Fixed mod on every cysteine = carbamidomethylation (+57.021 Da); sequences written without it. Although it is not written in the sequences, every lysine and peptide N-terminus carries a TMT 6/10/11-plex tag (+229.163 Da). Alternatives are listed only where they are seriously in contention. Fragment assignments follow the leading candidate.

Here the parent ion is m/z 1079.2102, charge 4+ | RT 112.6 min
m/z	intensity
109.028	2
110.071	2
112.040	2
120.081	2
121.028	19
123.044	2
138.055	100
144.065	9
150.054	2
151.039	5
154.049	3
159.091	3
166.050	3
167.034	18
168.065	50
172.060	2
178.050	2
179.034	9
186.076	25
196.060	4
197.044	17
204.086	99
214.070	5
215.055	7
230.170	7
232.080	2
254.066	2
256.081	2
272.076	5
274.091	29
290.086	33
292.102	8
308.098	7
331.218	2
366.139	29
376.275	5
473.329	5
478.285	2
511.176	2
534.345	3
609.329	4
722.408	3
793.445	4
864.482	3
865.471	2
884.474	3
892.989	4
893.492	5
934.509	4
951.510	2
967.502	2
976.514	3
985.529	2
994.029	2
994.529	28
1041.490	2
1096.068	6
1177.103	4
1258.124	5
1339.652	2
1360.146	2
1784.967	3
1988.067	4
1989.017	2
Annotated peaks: [(376.275, "y1"), (534.345, "y3"), (331.218, "b1"), (478.285, "b2"), (609.329, "b3"), (722.408, "b4"), (793.445, "b5"), (864.482, "b6"), (951.510, "b7"), (138.055, "HexNAc fragment oxonium"), (144.065, "HexNAc fragment oxonium"), (168.065, "HexNAc-2H2O oxonium"), (186.076, "HexNAc-H2O oxonium"), (204.086, "HexNAc oxonium"), (274.091, "NeuAc-H2O oxonium"), (290.086, "NeuGc-H2O oxonium"), (292.102, "NeuAc oxonium"), (308.098, "NeuGc oxonium"), (366.139, "HexHexNAc oxonium"), (892.989, "Y0(2+)"), (994.529, "Y1(2+)"), (1096.068, "Y2(2+)"), (1177.103, "Y3(2+)"), (1258.124, "Y4(2+)"), (1784.967, "Y0"), (1988.067, "Y1"), (120.081, "Imm-F"), (159.091, "Imm-W"), (230.170, "cleaved tag"), (893.492, "Y0(2+) M+1")]
Best match: TFMLAASWN(HexNAc4Hex5NeuAc1NeuGc2)GTK picked at isotope +1, 0.90
Modifications: an N-glycan of composition HexNAc4Hex5NeuAc1NeuGc2 on N9
Chemical formula: C171[13C]8H284N24[15N]2O92S
Monoisotopic mass: 4311.8274 Da
Backbone bonds with an ion: 9 of 11
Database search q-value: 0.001
Precursor neutral mass: 4312.812 Da (M+1 peak)

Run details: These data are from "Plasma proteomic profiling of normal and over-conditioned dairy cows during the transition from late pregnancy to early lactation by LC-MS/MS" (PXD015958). The sample originates from Bos taurus. Recorded for this sample: strain: Holstein; material: blood plasma. The digest was prepared with trypsin. MS used: Q Exactive Plus.